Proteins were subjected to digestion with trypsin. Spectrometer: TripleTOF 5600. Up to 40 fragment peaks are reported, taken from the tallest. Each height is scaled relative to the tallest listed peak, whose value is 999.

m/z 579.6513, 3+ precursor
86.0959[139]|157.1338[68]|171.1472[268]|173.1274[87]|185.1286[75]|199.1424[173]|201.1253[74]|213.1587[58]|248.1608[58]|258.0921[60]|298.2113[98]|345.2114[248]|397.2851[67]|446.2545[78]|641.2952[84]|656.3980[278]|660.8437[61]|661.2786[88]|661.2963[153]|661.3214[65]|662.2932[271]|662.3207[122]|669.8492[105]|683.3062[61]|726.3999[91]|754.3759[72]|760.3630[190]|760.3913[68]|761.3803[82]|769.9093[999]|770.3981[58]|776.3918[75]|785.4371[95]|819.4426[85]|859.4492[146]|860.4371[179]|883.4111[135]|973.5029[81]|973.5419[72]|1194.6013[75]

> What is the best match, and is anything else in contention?
VVSISSEHLEPITPTK, almost certain

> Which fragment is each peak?
ion	m/z
y2 +TK	248.1608
y3 +P	345.2114
y4 +T	446.2545
y6 +PI	656.3980
y7 +E	785.4371
y12^2+	669.8492
y13^2+ +I	726.3999
y14^2+ +S	769.9093
y15^2+ +V	819.4426
b2 +VV	199.1424
y12-H2O^2+	660.8437
y14-NH3^2+	761.3803
a2	171.1472
SI-CO internal	173.1274
SI internal	201.1253
Imm-L/I	86.0959

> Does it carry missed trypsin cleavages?
Missed cleavages: none.